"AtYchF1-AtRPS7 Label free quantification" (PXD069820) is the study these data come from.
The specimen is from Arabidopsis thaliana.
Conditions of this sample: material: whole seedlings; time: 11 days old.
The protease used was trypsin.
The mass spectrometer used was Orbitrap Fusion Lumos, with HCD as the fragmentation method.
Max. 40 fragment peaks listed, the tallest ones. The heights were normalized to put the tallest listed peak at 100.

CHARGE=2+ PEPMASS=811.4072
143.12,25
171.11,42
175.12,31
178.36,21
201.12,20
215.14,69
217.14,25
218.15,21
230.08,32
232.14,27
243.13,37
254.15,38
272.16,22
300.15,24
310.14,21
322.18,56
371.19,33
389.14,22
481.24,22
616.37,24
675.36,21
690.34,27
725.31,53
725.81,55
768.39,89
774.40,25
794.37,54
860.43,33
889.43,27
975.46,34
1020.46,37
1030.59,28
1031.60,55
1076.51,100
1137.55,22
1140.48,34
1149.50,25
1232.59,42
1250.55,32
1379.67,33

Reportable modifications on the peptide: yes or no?
No, nothing to report.

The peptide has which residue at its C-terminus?
Arginine (R)

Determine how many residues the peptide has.
14 residues.

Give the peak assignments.
175.12 (y1 +R), 616.37 (y5), 860.43 (y7 +ED), 975.46 (y8 +D), 1076.51 (y9 +T), 1232.59 (y11 +GV), 1379.67 (y12 +F), 690.34 (y12²⁺), 243.13 (b2 +EI), 215.14 (a2)

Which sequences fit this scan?
  EIFGVTDEDAEKLR (0.99)

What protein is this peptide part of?
Ribosomal RNA small subunit methyltransferase J (MAH20.10, Q93VT6), residues 290 to 303 (shared; other genes: 2).